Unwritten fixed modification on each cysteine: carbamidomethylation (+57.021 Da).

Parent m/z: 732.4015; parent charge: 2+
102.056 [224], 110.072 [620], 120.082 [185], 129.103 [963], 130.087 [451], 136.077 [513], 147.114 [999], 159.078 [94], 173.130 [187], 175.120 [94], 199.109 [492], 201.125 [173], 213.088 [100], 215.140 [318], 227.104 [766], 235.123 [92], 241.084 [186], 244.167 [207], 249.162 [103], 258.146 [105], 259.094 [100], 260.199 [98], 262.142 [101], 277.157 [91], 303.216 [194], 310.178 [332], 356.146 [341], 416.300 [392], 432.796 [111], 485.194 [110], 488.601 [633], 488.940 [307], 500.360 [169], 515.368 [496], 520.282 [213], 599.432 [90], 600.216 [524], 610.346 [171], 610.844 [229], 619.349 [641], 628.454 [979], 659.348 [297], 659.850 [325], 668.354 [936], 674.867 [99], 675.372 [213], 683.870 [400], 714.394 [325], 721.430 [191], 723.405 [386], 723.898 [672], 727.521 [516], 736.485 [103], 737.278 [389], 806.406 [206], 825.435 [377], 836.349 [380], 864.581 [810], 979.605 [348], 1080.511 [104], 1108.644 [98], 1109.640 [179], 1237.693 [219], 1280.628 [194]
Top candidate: PEEEDHVLVLRK (confidence 0.99)
Modified residues: none; Monoisotopic mass: 1462.7780 Da; Mass error: +7.1 ppm; Share of listed intensity explained: 63%; Species: Homo sapiens; Measured neutral mass: 1462.788 Da; Residues whose order the peaks leave open: none
Fragment ions:
- E immonium, 102.056
- H immonium, 110.072
- y(1)-H2O, 129.103
- y(1)-NH3, 130.087
- y(1), 147.114
- a(2), 199.109
- b(2), 227.104
- int EE-H2O, 241.084
- int EE, 259.094
- y(2), 303.216
- b(3), 356.146
- y(3), 416.300
- y(7)^2, 432.796
- b(4), 485.194
- y(4), 515.368
- b(5), 600.216
- y(10)-H2O^2, 610.346
- y(10)-NH3^2, 610.844
- y(10)^2, 619.349
- y(5), 628.454
- b(11)^2, 659.348
- b(11)^2 iso1, 659.850
- y(11)-H2O^2, 674.867
- y(11)^2, 683.870
- precursor-H2O^2, 723.405
- y(6), 727.521
- b(6), 737.278
- b(7), 836.349
- y(7), 864.581
- y(8), 979.605
- y(9), 1108.644
- y(10), 1237.693

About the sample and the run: Source organism: Homo sapiens. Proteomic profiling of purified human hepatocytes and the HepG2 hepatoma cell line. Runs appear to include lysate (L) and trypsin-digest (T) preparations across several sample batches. Method used for fragmentation: HCD.